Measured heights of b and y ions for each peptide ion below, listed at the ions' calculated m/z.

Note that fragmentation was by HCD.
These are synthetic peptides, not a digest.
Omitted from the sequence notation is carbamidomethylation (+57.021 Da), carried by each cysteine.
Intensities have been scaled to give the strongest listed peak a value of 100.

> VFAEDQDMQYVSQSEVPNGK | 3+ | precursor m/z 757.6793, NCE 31
    147.113 (int. 9) (y1)
    204.134 (int. 8) (y2)
    247.144 (int. 19) (b2)
    318.177 (int. 11) (y3)
    318.181 (int. 11) (b3)
    415.230 (int. 100) (y4)
    447.224 (int. 9) (b4)
    473.235 (int. 5) (y9^2)
    514.298 (int. 11) (y5)
    562.251 (int. 2) (b5)
    604.301 (int. 1) (y11^2)
    643.341 (int. 8) (y6)
    668.331 (int. 2) (y12^2)
    730.373 (int. 18) (y7)
    791.364 (int. 1) (y14^2)
    805.336 (int. 16) (b7)
    858.432 (int. 3) (y8)
    936.377 (int. 5) (b8)
    945.464 (int. 19) (y9)
    977.428 (int. 1) (y17^2)
    1044.532 (int. 5) (y10)
    1064.435 (int. 12) (b9)
    1207.595 (int. 6) (y11)
    1227.499 (int. 6) (b10)
    1335.654 (int. 1) (y12)
    1581.721 (int. 1) (y14)

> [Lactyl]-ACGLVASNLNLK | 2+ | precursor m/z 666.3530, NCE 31
    144.066 (int. 28) (b1)
    147.113 (int. 45) (y1)
    260.197 (int. 14) (y2)
    304.096 (int. 23) (b2)
    361.118 (int. 32) (b3)
    374.240 (int. 27) (y3)
    474.202 (int. 1) (b4)
    487.324 (int. 8) (y4)
    573.270 (int. 2) (b5)
    601.367 (int. 19) (y5)
    688.399 (int. 40) (y6)
    731.339 (int. 2) (b7)
    759.436 (int. 100) (y7)
    858.504 (int. 90) (y8)
    971.588 (int. 13) (y9)
    1028.610 (int. 18) (y10)

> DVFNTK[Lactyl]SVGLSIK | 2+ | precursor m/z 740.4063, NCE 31
    147.113 (int. 100) (y1)
    215.103 (int. 86) (b2)
    260.197 (int. 18) (y2)
    347.229 (int. 91) (y3)
    362.171 (int. 54) (b3)
    432.709 (int. 2) (b7^2)
    452.279 (int. 3) (y8^2)
    460.313 (int. 10) (y4)
    476.214 (int. 16) (b4)
    482.243 (int. 4) (b8^2)
    502.803 (int. 2) (y9^2)
    517.334 (int. 90) (y5)
    567.295 (int. 3) (b10^2)
    577.262 (int. 11) (b5)
    616.403 (int. 32) (y6)
    633.359 (int. 9) (y11^2)
    703.435 (int. 99) (y7)
    777.378 (int. 3) (b6)
    903.551 (int. 60) (y8)
    1004.599 (int. 60) (y9)
    1118.642 (int. 45) (y10)
    1265.710 (int. 21) (y11)

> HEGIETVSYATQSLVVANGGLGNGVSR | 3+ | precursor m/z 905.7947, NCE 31
    175.119 (int. 58) (y1)
    262.151 (int. 43) (y2)
    267.109 (int. 18) (b2)
    324.130 (int. 3) (b3)
    334.156 (int. 13) (b6^2)
    361.219 (int. 11) (y3)
    408.720 (int. 3) (y9^2)
    418.241 (int. 9) (y4)
    437.214 (int. 4) (b4)
    501.260 (int. 3) (y11^2)
    532.284 (int. 1) (y5)
    544.256 (int. 15) (b10^2)
    566.257 (int. 15) (b5)
    589.305 (int. 42) (y6)
    594.780 (int. 18) (b11^2)
    658.810 (int. 2) (b12^2)
    667.305 (int. 5) (b6)
    700.386 (int. 10) (y15^2)
    702.326 (int. 28) (b13^2)
    702.389 (int. 12) (y7)
    758.868 (int. 2) (b14^2)
    759.411 (int. 13) (y8)
    766.373 (int. 69) (b7)
    808.402 (int. 8) (b15^2)
    816.432 (int. 32) (y9)
    853.405 (int. 26) (b8)
    857.936 (int. 8) (b16^2)
    930.475 (int. 64) (y10)
    1001.512 (int. 100) (y11)
    1007.497 (int. 1) (b20^2)
    1016.468 (int. 7) (b9)
    1087.505 (int. 27) (b10)
    1092.550 (int. 2) (b22^2)
    1100.581 (int. 66) (y12)
    1199.649 (int. 48) (y13)
    1227.617 (int. 1) (b25^2)
    1312.733 (int. 12) (y14)
    1316.612 (int. 8) (b12)
    1399.765 (int. 5) (y15)
    1403.644 (int. 3) (b13)
    1615.796 (int. 4) (b15)
    1714.865 (int. 5) (b16)

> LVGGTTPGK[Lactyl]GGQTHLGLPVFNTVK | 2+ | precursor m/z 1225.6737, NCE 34
    147.113 (int. 15) (y1)
    213.160 (int. 9) (b2)
    246.181 (int. 9) (y2)
    347.229 (int. 20) (y3)
    461.272 (int. 29) (y4)
    608.340 (int. 37) (y5)
    784.433 (int. 10) (y15^2)
    804.461 (int. 100) (y7)
    917.545 (int. 11) (y8)
    961.528 (int. 66) (y18^2)
    974.567 (int. 37) (y9)
    1012.052 (int. 10) (y19^2)
    1087.651 (int. 28) (y10)
    1119.598 (int. 31) (y22^2)
    1224.710 (int. 23) (y11)
    1325.758 (int. 17) (y12)
    1533.802 (int. 16) (b16)
    1567.859 (int. 22) (y15)
    1646.886 (int. 14) (b17)
    1922.049 (int. 20) (y18)

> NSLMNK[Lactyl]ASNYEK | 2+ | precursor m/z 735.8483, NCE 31
    147.113 (int. 31) (y1)
    202.082 (int. 62) (b2)
    276.155 (int. 21) (y2)
    315.166 (int. 100) (b3)
    439.219 (int. 13) (y3)
    446.207 (int. 23) (b4)
    513.249 (int. 5) (y8^2)
    553.262 (int. 24) (y4)
    560.250 (int. 1) (b5)
    578.769 (int. 7) (y9^2)
    598.274 (int. 1) (b10^2)
    635.311 (int. 3) (y10^2)
    640.294 (int. 52) (y5)
    711.331 (int. 62) (y6)
    760.366 (int. 8) (b6)
    911.447 (int. 30) (y7)
    918.435 (int. 4) (b8)
    1025.490 (int. 55) (y8)
    1156.530 (int. 75) (y9)
    1269.614 (int. 21) (y10)